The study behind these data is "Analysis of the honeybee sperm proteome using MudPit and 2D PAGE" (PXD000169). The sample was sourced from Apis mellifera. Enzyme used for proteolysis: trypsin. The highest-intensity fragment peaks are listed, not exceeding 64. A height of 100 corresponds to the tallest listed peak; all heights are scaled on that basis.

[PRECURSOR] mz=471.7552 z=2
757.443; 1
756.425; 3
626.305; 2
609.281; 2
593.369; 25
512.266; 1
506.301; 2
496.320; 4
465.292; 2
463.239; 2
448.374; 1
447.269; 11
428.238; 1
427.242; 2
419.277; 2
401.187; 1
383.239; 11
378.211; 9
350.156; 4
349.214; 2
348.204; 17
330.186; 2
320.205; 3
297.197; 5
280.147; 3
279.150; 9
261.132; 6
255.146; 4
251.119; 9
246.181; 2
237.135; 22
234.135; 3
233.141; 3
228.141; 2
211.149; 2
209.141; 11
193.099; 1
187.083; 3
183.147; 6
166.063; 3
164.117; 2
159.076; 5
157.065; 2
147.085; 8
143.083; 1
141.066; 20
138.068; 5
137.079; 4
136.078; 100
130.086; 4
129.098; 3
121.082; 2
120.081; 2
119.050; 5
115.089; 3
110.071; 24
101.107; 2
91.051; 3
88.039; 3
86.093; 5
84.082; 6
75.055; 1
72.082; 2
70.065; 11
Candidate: ADYPIHVK
Confidence: high
PTMs: none
Bonds covered: 5 of 7
Source protein: Acetyltransferase component of pyruvate dehydrogenase complex (LOC100576646, A0A7M7MQF4)
Species: Apis mellifera
Neutral mass: 941.496 Da
Peptide ends: one end was not made by the enzyme
Stretches of unproven order: A1-D2, V7-K8
Fragment annotation:
  70.065 immonium P
  72.082 immonium V
  84.082 immonium K-NH3
  88.039 immonium D
  101.107 immonium K
  110.071 immonium H
  129.098 y1-H2O+
  130.086 y1-NH3+
  136.078 immonium Y
  159.076 a2+
  209.141 int(HV-CO)
  237.135 int(HV)
  246.181 y2+
  297.197 y5++
  348.204 int(PIH)
  349.214 int(PIH) 13C
  383.239 y3+
  427.242 y7-H2O++
  447.269 int(PIHV)
  463.239 prec-NH3++
  496.320 y4+
  593.369 y5+
  756.425 y6+